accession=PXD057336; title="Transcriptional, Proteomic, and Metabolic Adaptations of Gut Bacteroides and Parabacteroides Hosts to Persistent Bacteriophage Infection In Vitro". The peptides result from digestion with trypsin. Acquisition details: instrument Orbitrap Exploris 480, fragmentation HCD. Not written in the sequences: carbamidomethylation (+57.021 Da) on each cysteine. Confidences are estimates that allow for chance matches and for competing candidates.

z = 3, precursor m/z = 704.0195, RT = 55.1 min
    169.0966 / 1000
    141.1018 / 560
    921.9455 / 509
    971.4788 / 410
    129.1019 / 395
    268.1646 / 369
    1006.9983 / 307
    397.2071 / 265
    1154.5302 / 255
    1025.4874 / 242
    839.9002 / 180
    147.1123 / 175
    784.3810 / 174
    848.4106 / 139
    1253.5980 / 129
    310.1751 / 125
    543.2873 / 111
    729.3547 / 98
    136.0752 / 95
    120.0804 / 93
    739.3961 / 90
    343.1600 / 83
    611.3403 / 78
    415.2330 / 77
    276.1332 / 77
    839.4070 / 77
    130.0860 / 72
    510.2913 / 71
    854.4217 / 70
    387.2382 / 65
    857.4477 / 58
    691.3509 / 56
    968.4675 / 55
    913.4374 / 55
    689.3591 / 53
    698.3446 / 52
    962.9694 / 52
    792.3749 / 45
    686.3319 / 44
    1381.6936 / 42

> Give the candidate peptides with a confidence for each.
PAVFQGEKVEGNDQTISYK [firm]

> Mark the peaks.
y1 +K = 147.1123; y2 +Y = 310.1751; y3 +S = 397.2071; y4 +I = 510.2913; y5 +T = 611.3403; y6 +Q = 739.3961; y7 +D = 854.4217; y8 +N = 968.4675; y9 +G = 1025.4874; y10 +E = 1154.5302; y11 +V = 1253.5980; y12 +K = 1381.6936; y12^2 = 691.3509; y14^2 +GE = 784.3810; y15^2 +Q = 848.4106; y16^2 +F = 921.9455; y17^2 +V = 971.4788; y18^2 +A = 1006.9983; b2 +PA = 169.0966; b3 +V = 268.1646; b4 +F = 415.2330; b5 +Q = 543.2873; b7 +GE = 729.3547; b8 +K = 857.4477; b13^2 = 686.3319; y1-H2O = 129.1019; y1-NH3 = 130.0860; y15-H2O^2 = 839.4070; y15-NH3^2 = 839.9002; y16-NH3^2 = 913.4374; y17-NH3^2 = 962.9694; b15-NH3^2 = 792.3749; a2 = 141.1018; a4 = 387.2382; prec-NH3^3 = 698.3446; internal FQ = 276.1332; imm(F) = 120.0804; imm(Y) = 136.0752